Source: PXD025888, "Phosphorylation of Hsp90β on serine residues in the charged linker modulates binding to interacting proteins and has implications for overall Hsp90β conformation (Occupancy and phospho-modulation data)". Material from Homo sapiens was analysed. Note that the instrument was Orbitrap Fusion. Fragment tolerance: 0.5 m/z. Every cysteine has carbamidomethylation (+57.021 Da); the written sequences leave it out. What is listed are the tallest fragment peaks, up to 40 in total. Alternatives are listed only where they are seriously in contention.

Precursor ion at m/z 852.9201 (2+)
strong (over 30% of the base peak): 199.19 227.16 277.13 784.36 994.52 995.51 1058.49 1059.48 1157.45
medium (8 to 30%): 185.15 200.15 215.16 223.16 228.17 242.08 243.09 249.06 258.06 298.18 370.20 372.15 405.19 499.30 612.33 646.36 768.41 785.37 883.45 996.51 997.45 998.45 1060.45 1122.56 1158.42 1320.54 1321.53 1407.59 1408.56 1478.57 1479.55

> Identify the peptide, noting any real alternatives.
LIASYCNVGDIEGASK(+8.01)
Reliability: very high
Competing matches: none found

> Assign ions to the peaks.
199.19 is a2 | 784.36 is y8 | 227.16 is b2 | 1157.45 is y11 | 370.20 is y4 | 785.37 is y8 isotope | 499.30 is y5 | 612.33 is y6 | 997.45 is y10 | 1158.42 is y11 isotope | 883.45 is y9 | 1407.59 is y13 | 242.08 is y2 | 1478.57 is y14 | 1408.56 is y13 isotope | 1479.55 is y14 isotope | 998.45 is y10 isotope | 298.18 is b3 | 1320.54 is y12 | 1321.53 is y12 isotope